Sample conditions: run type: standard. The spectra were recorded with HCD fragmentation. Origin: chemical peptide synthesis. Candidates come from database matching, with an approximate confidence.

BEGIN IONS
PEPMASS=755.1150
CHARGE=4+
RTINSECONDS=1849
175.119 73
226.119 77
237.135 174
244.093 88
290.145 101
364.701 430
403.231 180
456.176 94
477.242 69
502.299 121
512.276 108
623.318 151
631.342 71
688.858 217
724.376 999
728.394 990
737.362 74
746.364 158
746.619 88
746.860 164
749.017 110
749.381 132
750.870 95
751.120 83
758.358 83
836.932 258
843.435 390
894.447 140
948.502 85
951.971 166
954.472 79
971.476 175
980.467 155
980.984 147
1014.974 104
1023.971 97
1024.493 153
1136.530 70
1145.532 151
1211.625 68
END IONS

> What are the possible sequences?
  VHGSLEPFRPQQAPQDDGSQDPEVLDR - 0.99

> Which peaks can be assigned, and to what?
  175.119 y1+
  226.119 internal-PQ
  237.135 b2+
  244.093 internal-QD
  290.145 y2+
  364.701 y6++
  403.231 y3+
  456.176 internal-PQDD
  477.242 y8-H2O++
  502.299 y4+
  512.276 b9++
  623.318 b6+
  631.342 y5+
  688.858 b12++
  724.376 b13++
  728.394 y6+
  750.870 parent-NH3++++
  751.120 parent-NH3++++ M+1
  836.932 b15++
  894.447 b16++
  951.971 b17++
  971.476 y8+
  980.467 b18++
  1014.974 b19-H2O++
  1023.971 b19++
  1136.530 b21-H2O++
  1145.532 b21++

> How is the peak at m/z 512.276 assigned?
m/z 512.276 = b9++; the first 9 residues (VHGSLEPFR), charge 2+.

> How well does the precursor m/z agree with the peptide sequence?
The calculated m/z is 755.1141, so the error is +1.1 ppm.

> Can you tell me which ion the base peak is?
m/z: 724.376 | Ion: b13++ | Description: the first 13 residues (VHGSLEPFRPQQA), charge 2+

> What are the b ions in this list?
b2, b6, b9, b12, b13, b15, b16, b17, b18, b19 and b21.